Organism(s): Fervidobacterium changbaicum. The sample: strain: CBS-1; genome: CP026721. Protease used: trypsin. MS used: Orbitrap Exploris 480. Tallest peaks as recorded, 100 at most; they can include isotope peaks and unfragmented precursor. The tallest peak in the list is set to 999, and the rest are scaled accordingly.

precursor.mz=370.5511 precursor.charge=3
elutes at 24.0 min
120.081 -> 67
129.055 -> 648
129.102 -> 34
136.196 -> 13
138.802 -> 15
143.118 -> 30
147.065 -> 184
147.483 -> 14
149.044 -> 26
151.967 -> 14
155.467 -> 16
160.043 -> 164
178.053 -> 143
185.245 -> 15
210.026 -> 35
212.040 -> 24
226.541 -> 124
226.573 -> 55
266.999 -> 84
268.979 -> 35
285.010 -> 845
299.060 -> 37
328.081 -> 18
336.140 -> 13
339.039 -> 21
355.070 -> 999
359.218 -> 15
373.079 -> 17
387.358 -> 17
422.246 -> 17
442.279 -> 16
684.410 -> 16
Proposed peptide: KGIEFLM[Oxidation]KK [0.60]
Precursor neutral mass: 1108.631 Da
Peak identities:
y3+ 422.246
y1-H2O+ 129.102
imm F 120.081